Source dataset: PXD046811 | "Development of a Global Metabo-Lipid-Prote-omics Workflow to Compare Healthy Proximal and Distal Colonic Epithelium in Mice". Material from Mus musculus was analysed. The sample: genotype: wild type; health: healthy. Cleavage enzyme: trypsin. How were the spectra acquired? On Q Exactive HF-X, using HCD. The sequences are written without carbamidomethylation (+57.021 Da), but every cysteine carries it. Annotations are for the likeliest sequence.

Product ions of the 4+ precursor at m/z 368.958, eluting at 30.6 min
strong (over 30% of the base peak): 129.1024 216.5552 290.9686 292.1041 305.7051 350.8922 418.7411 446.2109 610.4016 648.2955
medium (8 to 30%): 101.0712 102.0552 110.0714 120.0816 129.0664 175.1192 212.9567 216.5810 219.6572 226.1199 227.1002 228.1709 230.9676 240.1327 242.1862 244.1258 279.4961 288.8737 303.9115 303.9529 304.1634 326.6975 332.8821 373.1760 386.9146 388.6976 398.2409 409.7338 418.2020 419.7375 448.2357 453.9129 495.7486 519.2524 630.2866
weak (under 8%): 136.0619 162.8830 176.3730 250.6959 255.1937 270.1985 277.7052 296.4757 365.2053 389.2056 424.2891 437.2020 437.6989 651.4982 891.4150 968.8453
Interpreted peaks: y(1) +R 175.1192, y(2) +E 304.1634, y(3) +N 418.2020, y(4) +T 519.2524, y(5) +E 648.2955, y(6) 2+ +K 388.6976, y(7) +D 891.4150, y(7) 2+ 446.2109, y(8) 2+ +V 495.7486, y(11) 3+ +KQL 453.9129, b(2) +LK 242.1862, y(5)-H2O 630.2866, y(7)-H2O 2+ 437.2020, y(7)-NH3 2+ 437.6989, imm(Q) 101.0712, imm(E) 102.0552
Interpretation: LKQLVDKETNER, very strong, 99%
Modifications: none
Matched intensity: 24%